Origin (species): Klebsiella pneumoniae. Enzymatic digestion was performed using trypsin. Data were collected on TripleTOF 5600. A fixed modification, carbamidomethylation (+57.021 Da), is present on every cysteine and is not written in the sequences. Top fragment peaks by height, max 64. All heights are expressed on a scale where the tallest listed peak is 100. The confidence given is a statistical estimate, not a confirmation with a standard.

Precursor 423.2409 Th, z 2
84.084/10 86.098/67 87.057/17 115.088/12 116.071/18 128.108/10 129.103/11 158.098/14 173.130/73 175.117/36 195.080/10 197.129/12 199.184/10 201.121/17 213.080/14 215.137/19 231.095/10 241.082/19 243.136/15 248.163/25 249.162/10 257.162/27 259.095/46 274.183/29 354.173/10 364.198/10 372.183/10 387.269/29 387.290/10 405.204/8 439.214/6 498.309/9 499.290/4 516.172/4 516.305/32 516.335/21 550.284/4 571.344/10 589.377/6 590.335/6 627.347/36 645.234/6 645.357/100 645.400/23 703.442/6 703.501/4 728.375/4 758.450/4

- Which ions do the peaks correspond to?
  {"175.117": "y1+ +R", "274.183": "y2+ +V", "387.269": "y3+ +I", "516.305": "y4+ +E", "645.357": "y5+ +E", "758.450": "y6+ +L", "201.121": "b2+ +SL", "257.162": "y2-NH3+", "498.309": "y4-H2O+", "499.290": "y4-NH3+", "627.347": "y5-H2O+", "173.130": "a2+", "86.098": "imm. L/I"}

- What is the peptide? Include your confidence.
  SLEEIVR
Assignment confidence: high

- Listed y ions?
  y1, y2, y3, y4, y5 and y6.

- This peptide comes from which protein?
  Superoxide dismutase [Fe] (KPZU09_08800, A0A919HMC4), residues 52 to 58; the same sequence is also encoded elsewhere (other genes: 3).

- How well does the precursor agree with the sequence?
  Using the theoretical m/z of 423.2400, one obtains an error of +2.1 ppm.